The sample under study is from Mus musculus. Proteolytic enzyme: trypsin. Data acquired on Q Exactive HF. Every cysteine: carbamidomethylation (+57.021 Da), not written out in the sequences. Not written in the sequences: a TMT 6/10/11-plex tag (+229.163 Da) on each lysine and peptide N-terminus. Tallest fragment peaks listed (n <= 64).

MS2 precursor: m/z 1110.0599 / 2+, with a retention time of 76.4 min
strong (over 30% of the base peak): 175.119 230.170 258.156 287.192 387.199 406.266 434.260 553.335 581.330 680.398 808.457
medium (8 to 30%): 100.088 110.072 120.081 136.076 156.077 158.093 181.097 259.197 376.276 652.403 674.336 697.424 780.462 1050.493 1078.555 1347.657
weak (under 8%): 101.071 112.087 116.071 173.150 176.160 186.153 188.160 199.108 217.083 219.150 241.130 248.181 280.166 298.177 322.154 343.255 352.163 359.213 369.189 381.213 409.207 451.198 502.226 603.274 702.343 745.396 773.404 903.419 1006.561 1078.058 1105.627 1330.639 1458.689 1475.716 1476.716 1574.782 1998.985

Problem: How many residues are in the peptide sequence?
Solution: It has 17 residues.

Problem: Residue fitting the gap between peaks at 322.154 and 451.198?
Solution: The separation is 129.044, consistent with glutamate (E) at residue mass 129.043.

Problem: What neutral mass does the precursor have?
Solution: Evaluating 2 × (m/z − 1.00728) gives 2218.105 Da.

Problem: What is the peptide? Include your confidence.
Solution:
- GFFVQPTVFSNVTDEM(ox)R, probability 0.99

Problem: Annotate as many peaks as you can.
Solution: 175.119 y1 +R, 322.154 y2 +M(ox), 451.198 y3 +E, 287.192 b1 +G, 434.260 b2 +F, 581.330 b3 +F, 680.398 b4 +V, 808.457 b5 +Q, 1006.561 b7 +PT, 1105.627 b8 +V, 158.093 y1-NH3, 258.156 y2-CH4SO, 387.199 y3-CH4SO, 502.226 y4-CH4SO, 603.274 y5-CH4SO, 702.343 y6-CH4SO, 903.419 y8-CH4SO, 1050.493 y9-CH4SO, 1347.657 y12-CH4SO, 1475.716 y13-CH4SO, 1574.782 y14-CH4SO, 259.197 a1, 406.266 a2, 553.335 a3, 652.403 a4, 780.462 a5, 1078.058 parent-CH4SO(2+), 181.097 int PT-H2O, 199.108 int PT, 217.083 int TD, 280.166 int PTV-H2O, 298.177 int PTV, 101.071 imm(Q), 112.087 imm(R-NH3), 120.081 imm(F), 230.170 cleaved tag, 1476.716 y13-CH4SO+i

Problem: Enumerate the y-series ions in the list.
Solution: y1, y2 and y3.

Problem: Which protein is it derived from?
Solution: Aldehyde dehydrogenase 1A1 (Aldh1a1, P24549), residues 379 to 395 (other genes whose proteins hold it: 1).

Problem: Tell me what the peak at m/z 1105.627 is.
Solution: The signal at m/z 1105.627 is annotated b8: the first 8 residues (GFFVQPTV), charge 1+.

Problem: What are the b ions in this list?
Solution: b1, b2, b3, b4, b5, b7 and b8.